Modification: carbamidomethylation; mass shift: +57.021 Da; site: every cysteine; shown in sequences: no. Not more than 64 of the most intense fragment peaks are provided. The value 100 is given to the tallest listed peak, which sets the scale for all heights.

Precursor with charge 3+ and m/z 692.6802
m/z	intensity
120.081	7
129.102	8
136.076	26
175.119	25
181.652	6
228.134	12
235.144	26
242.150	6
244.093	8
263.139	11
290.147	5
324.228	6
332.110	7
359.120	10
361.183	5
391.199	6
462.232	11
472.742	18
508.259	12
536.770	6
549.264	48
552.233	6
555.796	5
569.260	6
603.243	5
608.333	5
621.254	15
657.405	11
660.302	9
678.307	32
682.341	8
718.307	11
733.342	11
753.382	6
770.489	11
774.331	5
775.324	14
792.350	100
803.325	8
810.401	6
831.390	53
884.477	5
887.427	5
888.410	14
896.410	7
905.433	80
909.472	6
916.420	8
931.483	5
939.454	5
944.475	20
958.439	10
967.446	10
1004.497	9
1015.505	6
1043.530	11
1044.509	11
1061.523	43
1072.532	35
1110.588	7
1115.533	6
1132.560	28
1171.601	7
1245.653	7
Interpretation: YVQDDPLLAGVLNESTADR 99%
Calculated mass: 2075.0171 Da
Error: +0.8 ppm
Bonds covered: 16 of 18
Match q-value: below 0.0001
Protein match: Conserved protein (Rv2683, I6X540)
Protein positions: 78-96
Taxon: Mycobacterium tuberculosis
Measured neutral mass: 2075.019 Da
Stretches of unproven order: Y1-V2
Fragment assignments:
175.119	y1
290.147	y2
361.183	y3
462.232	y4
549.264	y5
678.307	y6
792.350	y7
905.433	y8
1004.497	y9
1061.523	y10
1132.560	y11
1245.653	y12
263.139	b2
391.199	b3
621.254	b5
718.307	b6
831.390	b7
944.475	b8
1015.505	b9
1072.532	b10
1171.601	b11
660.302	y6-H2O
775.324	y7-NH3
887.427	y8-H2O
888.410	y8-NH3
1115.533	y11-NH3
603.243	b5-H2O
235.144	a2
228.134	int VQ
242.150	int LAG
244.093	int QD
324.228	int PLL
359.120	int QDD
136.076	Imm-Y

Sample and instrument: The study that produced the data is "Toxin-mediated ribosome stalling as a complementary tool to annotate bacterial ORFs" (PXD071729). Sample origin: Mycobacterium tuberculosis H37Rv. The proteins had been digested by trypsin. The instrument in this experiment was Orbitrap Eclipse.